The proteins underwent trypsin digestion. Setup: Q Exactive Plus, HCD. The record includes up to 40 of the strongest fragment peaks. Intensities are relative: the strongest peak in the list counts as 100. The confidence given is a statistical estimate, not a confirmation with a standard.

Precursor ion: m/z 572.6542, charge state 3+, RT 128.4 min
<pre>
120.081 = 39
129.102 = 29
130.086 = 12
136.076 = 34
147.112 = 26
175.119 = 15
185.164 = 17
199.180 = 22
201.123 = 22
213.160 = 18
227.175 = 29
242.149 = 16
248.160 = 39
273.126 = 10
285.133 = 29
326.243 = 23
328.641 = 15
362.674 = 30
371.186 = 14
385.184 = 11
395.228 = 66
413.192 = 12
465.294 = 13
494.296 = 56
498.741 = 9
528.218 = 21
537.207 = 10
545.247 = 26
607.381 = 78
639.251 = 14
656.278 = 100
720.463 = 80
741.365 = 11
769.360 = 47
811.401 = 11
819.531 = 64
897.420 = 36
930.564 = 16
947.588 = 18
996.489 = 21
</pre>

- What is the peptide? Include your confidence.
  FHQDQLQVLLVFTK
ID confidence: confident, 99%

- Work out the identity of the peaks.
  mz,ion
120.081,immonium F
129.102,y(1)-H2O
130.086,y(1)-NH3
147.112,y(1)
185.164,internal VL-CO
199.180,internal LL-CO
213.160,internal VL
227.175,internal LL
242.149,internal QL
248.160,y(2)
285.133,b(2)
326.243,internal VLL
328.641,b(5) 2+
385.184,b(6) 2+
395.228,y(3)
413.192,b(3)
465.294,y(8)-H2O 2+
494.296,y(4)
498.741,b(8) 2+
528.218,b(4)
607.381,y(5)
639.251,b(5)-NH3
656.278,b(5)
720.463,y(6)
741.365,a(6)
769.360,b(6)
819.531,y(7)
897.420,b(7)
930.564,y(8)-NH3
947.588,y(8)
996.489,b(8)